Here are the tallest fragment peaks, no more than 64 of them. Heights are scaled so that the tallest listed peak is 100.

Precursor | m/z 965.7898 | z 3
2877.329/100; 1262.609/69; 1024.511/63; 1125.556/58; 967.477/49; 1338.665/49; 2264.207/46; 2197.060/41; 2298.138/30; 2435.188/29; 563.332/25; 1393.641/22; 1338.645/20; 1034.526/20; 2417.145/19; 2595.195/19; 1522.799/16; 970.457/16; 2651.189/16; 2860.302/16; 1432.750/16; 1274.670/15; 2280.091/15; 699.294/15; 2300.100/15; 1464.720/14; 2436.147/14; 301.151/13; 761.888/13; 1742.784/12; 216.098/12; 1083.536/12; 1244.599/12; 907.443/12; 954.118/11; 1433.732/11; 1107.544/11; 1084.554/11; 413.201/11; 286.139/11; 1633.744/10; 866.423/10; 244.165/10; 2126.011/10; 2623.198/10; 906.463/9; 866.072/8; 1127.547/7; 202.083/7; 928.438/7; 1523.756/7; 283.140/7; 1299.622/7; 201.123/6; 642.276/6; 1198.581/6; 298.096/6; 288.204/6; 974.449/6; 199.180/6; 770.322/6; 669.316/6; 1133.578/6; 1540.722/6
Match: NSVC(+57.02)HTATVIANSFMHTGTTSDQFLR
P(correct): 99%
Molecular formula: C122H191N37O41S2 | Matched intensity: 54% | Cleavages seen: 17 of 25 | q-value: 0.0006 | Protein match: 26S proteasome non-ATPase regulatory subunit 1 (psmd1, F1QK93) | Order not fixed by the main ion series: N1-S2, T8-V9, A11-S13, T20-D22, Q23-F24, L25-R26
Identified fragments:
y11+: 1262.61
y9+: 1024.51
y10+: 1125.56
y8+: 967.48
y20+: 2197.06
y21+: 2298.14
y22+: 2435.19
y4+: 563.33
y12+: 1393.64
y24-H2O++: 1338.65
y22-H2O+: 2417.15
y23+: 2595.20
b9+: 970.46
y21-H2O+: 2280.09
b6+: 699.29
b3+: 301.15
b10+: 1083.54
y11-H2O+: 1244.60
y10-H2O+: 1107.54
b15+: 1633.74
y7+: 866.42
y19+: 2126.01
b2+: 202.08
b3-H2O+: 283.14
TV internal: 201.12
C(+57.02)H internal: 298.10
y2+: 288.20
b7+: 770.32
b13-H2O++: 669.32
y13+: 1540.72

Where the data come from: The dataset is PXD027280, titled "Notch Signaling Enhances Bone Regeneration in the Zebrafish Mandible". Sample from Danio rerio. Experimental condition: material: regenerating mandible tissue. Proteolysis: trypsin. Instrument for these spectra: Q Exactive HF. Peaks come from MaxQuant's processed lists, in which most multiply charged fragments are given as 1+.